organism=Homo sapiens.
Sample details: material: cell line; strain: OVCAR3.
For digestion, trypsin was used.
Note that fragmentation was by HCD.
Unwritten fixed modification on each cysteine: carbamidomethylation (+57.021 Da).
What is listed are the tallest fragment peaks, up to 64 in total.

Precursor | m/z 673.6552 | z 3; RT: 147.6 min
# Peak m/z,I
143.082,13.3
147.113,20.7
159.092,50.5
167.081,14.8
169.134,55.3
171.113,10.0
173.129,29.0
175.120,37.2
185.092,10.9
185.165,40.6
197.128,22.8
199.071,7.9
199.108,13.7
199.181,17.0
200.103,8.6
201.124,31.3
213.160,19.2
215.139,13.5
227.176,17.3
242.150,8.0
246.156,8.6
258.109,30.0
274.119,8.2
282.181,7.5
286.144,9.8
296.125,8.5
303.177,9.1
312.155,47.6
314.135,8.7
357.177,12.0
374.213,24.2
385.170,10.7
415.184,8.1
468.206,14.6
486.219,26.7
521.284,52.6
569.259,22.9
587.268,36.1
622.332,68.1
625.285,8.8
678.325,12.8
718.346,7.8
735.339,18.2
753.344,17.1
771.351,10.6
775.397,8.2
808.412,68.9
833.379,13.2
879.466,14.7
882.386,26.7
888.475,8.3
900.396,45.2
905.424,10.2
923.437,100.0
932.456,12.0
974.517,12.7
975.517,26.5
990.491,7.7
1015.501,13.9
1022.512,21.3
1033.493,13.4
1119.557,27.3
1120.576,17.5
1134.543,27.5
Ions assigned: 175.120 = y1+; 303.177 = y2+; 374.213 = y3+; 521.284 = y4+; 622.332 = y5+; 808.412 = y6+; 923.437 = y7+; 1022.512 = y8+; 1119.557 = y9+; 199.108 = b2+; 286.144 = b3+; 357.177 = b4+; 486.219 = b5+; 587.268 = b6+; 771.351 = b8+; 900.396 = b9+; 905.424 = y7-H2O+; 468.206 = b5-H2O+; 569.259 = b6-H2O+; 753.344 = b8-H2O+; 882.386 = b9-H2O+; 171.113 = a2+; 167.081 = PS-H2O internal; 169.134 = PV-CO internal; 185.092 = PS internal; 197.128 = PV internal; 200.103 = AQ internal; 296.125 = PSE-H2O internal; 312.155 = PVD internal; 314.135 = PSE internal; 385.170 = PSAE internal; 415.184 = ETPS internal; 625.285 = PSEPVD internal; 159.092 = immonium W
Sequence: TPSAETPSEPVDWTFAQR
P(correct): 98%
PTMs: none
Formula: C89H131N23O31
Monoisotopic mass: 2017.9381 Da
Mass error: +2.8 ppm
Backbone bonds with an ion: 15 of 17
Order not fixed by the main ion series: T1-P2, P7-S8